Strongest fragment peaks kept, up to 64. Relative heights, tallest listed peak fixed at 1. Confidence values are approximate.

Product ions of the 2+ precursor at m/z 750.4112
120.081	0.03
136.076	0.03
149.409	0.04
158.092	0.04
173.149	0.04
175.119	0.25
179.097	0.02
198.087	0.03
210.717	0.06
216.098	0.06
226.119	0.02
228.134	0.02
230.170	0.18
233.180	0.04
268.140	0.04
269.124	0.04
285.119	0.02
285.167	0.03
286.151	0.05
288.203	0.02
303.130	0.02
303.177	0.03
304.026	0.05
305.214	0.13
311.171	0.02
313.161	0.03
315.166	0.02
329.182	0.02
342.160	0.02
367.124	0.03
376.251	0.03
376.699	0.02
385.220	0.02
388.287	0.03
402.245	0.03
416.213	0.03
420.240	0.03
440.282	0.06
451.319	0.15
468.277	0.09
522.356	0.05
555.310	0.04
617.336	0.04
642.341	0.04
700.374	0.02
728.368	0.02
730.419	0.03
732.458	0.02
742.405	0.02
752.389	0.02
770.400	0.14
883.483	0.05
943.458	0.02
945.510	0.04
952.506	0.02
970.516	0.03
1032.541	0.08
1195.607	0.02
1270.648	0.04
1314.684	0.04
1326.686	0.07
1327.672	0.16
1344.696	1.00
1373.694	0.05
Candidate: (tmtpro)-YSSQLSQVQR
Probability: 99%
Elemental formula: C58[13C]7H107N17[15N]2O21; Theoretical neutral mass: 1498.8064 Da; Precursor mass error: +0.9 ppm; Explained intensity: 36%; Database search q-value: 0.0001
Annotation: {"imm(Y)": 136.076, "y1-17": 158.092, "y1": 175.119, "int SSQ-18": 285.119, "y2-18": 285.167, "y2-17": 286.151, "int SSQ": 303.130, "y2": 303.177, "cleaved tag": 305.214, "int SQL-18": 311.171, "int SQV": 315.166, "int SQL": 329.182, "y3-17": 385.220, "y3": 402.245, "int SSQL": 416.213, "a1": 440.282, "b1": 468.277, "b2": 555.310, "y5": 617.336, "b3": 642.341, "y6": 730.419, "a4": 742.405, "b4-18": 752.389, "b4": 770.400, "b5": 883.483, "y8": 945.510, "b6-18": 952.506, "b6": 970.516, "y9": 1032.541}

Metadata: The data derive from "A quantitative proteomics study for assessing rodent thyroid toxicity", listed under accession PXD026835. The sample comes from Rattus norvegicus. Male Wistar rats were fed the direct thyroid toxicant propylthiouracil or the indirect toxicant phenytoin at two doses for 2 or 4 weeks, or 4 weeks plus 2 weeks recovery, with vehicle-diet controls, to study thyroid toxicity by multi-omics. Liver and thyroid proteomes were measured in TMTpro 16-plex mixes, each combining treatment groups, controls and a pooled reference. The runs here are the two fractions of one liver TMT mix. Proteins were cut into peptides with trypsin. Data were collected with HCD fragmentation on Q Exactive HF.